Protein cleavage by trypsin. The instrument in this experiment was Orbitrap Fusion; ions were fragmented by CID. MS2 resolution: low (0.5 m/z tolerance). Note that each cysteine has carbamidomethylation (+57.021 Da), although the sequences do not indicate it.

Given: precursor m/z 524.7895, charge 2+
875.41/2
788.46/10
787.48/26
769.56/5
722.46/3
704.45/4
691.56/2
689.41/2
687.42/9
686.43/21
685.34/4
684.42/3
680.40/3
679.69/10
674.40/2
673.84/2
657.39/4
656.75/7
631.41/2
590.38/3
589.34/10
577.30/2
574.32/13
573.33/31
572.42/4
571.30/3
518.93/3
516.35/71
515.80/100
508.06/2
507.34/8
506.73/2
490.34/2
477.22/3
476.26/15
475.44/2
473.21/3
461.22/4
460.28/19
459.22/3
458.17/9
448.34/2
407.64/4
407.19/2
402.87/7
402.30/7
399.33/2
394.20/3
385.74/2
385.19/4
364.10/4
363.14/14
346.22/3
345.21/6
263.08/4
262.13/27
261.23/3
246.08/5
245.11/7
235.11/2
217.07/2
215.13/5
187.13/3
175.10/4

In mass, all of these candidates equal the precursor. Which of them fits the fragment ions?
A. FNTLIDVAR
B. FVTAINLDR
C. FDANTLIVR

A
How many b and y ions match? 13 for A, 2 for B and 4 for C.

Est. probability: 99%
Interpreted peaks: 515.80 = precursor-H2O^2+, 573.33 = y5, 262.13 = b2, 787.48 = y7, 686.43 = y6, 460.28 = y4, 476.26 = b4, 363.14 = b3, 574.32 = y5 M+1, 788.46 = y7 M+1, 589.34 = b5, 687.42 = y6 M+1, 458.17 = b4-H2O, 245.11 = b2-NH3, 175.10 = y1, 461.22 = y4 M+1, 704.45 = b6, 364.10 = b3 M+1, 477.22 = b4 M+1, 590.38 = b5 M+1, 571.30 = b5-H2O, 394.20 = y7^2+